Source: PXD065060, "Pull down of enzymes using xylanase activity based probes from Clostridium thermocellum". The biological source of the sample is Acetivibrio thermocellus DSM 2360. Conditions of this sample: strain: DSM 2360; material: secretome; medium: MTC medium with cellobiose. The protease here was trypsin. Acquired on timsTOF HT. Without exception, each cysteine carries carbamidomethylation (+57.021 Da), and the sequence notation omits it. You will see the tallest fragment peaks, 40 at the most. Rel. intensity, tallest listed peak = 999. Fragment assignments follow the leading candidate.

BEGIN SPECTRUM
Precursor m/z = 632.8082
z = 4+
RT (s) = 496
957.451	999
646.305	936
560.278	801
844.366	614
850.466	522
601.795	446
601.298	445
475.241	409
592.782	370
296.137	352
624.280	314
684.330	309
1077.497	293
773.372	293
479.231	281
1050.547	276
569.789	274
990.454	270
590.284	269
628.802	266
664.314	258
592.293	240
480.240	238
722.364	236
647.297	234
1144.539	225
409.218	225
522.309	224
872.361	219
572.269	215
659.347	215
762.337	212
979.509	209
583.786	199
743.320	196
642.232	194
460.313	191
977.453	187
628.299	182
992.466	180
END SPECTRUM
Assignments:
b3+	296.137
b4+	409.218
y3+	475.241
y8++	479.231
b8++	480.240
b5+	522.309
y9++	572.269
b10-H2O++	592.293
b10-NH3++	592.782
b10++	601.298
b10++ isotope	601.795
b16+++	628.299
y5+	646.305
y11++	664.314
b12-H2O++	684.330
y6+	743.320
y7+	844.366
y8+	957.451
Peptide call: GHTLIWHNQNPSWLTN[Ammonia-loss]GNWNR
Confidence: 75%
Lower-ranked matches: anything else, probability 25%
Neutral mass: 2527.204 Da